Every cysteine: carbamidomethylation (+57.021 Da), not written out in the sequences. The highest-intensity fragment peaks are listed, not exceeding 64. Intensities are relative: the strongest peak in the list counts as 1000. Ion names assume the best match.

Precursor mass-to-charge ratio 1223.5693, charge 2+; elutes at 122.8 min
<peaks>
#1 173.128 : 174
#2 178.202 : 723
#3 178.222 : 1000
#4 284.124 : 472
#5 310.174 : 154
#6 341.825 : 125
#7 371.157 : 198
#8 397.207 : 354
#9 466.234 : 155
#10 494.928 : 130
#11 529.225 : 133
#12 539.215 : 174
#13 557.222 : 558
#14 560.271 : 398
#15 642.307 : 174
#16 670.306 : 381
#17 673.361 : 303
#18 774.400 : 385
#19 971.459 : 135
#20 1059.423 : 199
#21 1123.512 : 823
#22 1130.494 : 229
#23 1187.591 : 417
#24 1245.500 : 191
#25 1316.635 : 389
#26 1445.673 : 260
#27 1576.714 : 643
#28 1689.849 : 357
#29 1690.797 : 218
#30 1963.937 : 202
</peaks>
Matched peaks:
310.17	y2
397.21	y3
560.27	y4
774.40	y6
1187.59	y10
1316.64	y11
1445.67	y12
1576.71	y13
1123.51	y20^2
1130.49	b11
173.13	a2
284.12	internal-PGE
371.16	internal-PGES
557.22	internal-PGESGE
Best hit: SLPGESGEIMEEADQVTLYSYK
ID confidence: 90%
Also possible: none
Modified residues: none
Chemical formula: C106H164N24O40S
Intensity explained: 54%
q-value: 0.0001

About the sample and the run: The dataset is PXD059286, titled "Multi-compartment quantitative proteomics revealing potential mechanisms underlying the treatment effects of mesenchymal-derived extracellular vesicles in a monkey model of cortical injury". Sample: Macaca mulatta. The sample: material: depleted plasma; health: cortical injury of primary motor cortex; time: 14 days after injury (before second infusion). Protease used: trypsin. Fragmentation by HCD; spectra measured on Orbitrap Fusion Lumos.